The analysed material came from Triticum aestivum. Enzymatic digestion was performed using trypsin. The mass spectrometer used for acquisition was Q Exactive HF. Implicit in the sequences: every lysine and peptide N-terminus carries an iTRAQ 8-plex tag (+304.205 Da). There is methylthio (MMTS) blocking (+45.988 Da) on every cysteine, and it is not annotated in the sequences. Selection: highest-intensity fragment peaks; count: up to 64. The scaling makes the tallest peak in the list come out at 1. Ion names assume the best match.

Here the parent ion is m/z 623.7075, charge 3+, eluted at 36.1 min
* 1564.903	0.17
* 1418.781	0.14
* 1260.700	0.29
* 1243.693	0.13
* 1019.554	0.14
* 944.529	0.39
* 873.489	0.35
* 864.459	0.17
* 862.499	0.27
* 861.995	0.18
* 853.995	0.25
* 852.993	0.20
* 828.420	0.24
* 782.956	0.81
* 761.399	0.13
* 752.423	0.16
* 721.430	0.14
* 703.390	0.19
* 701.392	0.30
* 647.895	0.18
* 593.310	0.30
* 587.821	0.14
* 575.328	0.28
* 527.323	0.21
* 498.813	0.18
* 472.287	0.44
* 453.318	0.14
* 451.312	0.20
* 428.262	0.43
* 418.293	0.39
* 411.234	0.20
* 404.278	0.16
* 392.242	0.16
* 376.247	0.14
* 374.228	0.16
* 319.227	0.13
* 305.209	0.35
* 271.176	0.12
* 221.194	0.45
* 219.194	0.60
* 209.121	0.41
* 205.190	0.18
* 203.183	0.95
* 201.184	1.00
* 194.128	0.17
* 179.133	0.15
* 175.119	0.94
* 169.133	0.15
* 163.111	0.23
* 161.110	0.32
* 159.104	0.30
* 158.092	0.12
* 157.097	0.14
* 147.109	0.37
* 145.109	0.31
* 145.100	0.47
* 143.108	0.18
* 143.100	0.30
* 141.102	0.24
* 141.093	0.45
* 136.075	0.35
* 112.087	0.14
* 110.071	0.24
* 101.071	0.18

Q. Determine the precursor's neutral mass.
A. A neutral mass of 1868.101 Da follows from (m/z − 1.00728) × 3.

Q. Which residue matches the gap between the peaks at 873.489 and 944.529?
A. A difference of 71.040 is observed; it matches alanine (A), residue mass 71.037.

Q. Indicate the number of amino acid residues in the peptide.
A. 12 residues long.

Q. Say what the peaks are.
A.
175.119: y1
428.262: y4
575.328: y5
703.390: y6
873.489: y8
944.529: y9
392.242: b1
498.813: b4^2
527.323: b5^2
647.895: b7^2
721.430: b8^2
158.092: y1-NH3
411.234: y4-NH3
101.071: immonium Q
112.087: immonium R-NH3
305.209: cleaved tag

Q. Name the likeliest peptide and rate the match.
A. STKAGLQFPVGR
Confidence: 0.99
Could also be: none close

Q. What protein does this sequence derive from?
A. Histone H2A (CFC21_038663, A0A9R1JR23), residues 15 to 26 (other genes whose proteins hold it: 3).

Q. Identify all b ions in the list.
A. b1, b4, b5, b7 and b8.